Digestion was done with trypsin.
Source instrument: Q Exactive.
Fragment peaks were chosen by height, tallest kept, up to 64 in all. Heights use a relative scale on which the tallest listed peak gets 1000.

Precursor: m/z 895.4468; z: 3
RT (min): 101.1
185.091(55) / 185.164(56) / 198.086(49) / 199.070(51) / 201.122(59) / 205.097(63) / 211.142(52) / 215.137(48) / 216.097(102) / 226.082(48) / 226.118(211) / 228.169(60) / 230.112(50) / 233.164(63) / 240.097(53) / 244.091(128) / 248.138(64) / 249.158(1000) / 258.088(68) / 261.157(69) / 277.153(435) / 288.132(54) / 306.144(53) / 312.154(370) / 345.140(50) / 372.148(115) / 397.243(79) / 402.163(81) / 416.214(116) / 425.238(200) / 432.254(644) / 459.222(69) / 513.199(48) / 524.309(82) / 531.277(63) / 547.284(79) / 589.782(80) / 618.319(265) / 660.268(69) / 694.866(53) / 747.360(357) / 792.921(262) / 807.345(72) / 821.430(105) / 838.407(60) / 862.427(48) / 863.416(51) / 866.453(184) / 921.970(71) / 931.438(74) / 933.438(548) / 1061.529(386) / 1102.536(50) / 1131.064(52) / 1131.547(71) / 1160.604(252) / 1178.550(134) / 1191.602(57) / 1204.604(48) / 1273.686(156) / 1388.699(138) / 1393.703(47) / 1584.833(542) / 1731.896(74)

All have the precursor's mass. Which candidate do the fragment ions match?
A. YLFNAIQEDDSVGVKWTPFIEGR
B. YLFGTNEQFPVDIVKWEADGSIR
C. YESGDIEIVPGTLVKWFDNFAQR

Pick B, YLFGTNEQFPVDIVKWEADGSIR. Matched fragment ions of the b and y series: 3 for A, 19 for B and 1 for C.

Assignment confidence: 0.99
Ion assignments: 432.254: y4 | 547.284: y5 | 618.319: y6 | 747.360: y7 | 933.438: y8 | 1061.529: y9 | 531.277: y9++ | 1160.604: y10 | 1273.686: y11 | 1388.699: y12 | 694.866: y12++ | 1584.833: y14 | 792.921: y14++ | 1731.896: y15 | 866.453: y15++ | 1102.536: y19++ | 1131.064: y20++ | 1204.604: y21++ | 277.153: b2 | 921.970: y16-NH3++ | 249.158: a2 | 198.086: int TN-H2O | 201.122: int SI | 205.097: int FG | 216.097: int TN | 226.082: int NE-H2O | 228.169: int VK | 233.164: int LF-CO | 244.091: int NE | 261.157: int LF | 288.132: int FGT-H2O | 306.144: int FGT | 312.154: int PVD | 345.140: int TNE | 372.148: int NEQ | 402.163: int GTNE | 425.238: int PVDI | 459.222: int FPVD | 524.309: int PVDIV